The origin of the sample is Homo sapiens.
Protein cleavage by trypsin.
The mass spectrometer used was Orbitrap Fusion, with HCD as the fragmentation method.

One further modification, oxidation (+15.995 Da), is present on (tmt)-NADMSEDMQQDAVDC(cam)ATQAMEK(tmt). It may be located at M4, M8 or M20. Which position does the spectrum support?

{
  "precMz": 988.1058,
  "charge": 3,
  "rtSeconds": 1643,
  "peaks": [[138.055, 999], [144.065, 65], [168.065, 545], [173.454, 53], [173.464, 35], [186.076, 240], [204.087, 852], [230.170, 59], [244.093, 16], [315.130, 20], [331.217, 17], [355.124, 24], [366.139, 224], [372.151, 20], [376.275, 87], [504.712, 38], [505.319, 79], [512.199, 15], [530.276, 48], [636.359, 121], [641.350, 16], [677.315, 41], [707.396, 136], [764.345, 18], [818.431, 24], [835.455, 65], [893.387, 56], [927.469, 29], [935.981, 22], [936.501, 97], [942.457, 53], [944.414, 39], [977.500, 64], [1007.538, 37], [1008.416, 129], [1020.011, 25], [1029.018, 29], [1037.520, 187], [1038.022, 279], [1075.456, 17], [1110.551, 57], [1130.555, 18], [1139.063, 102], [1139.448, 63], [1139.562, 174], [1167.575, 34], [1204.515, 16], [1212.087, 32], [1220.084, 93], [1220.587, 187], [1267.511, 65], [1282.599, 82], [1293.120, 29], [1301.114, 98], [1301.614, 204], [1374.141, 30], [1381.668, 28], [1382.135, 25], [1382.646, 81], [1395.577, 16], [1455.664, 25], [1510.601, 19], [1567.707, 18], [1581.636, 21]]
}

Compatible with b_4 at 677.315, b_6 at 893.387 and b_7 at 1008.416: M4. Not compatible: M8. The evidence from y_3 at 636.359, y_4 at 707.396 and b_7 at 1008.416 fits M4 and not M20. The position is M4, as in (tmt)-NADM(ox)SEDMQQDAVDC(cam)ATQAMEK(tmt).

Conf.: very strong
Peak annotations: 707.396 -> y_4, 1008.416 -> b_7, 636.359 -> y_3, 936.501 -> y_6, 376.275 -> y_1, 1282.599 -> y_9, 505.319 -> y_2, 1267.511 -> b_9, 835.455 -> y_5, 1139.448 -> b_8, 230.170 -> tag ion, 893.387 -> b_6, 530.276 -> b_3, 677.315 -> b_4, 944.414 -> b_7-CH4SO, 1007.538 -> y_7, 1167.575 -> y_8, 1381.668 -> y_10, 818.431 -> y_5-NH3, 1581.636 -> b_12, 1510.601 -> b_11, 764.345 -> b_5, 1075.456 -> b_8-CH4SO, 1395.577 -> b_10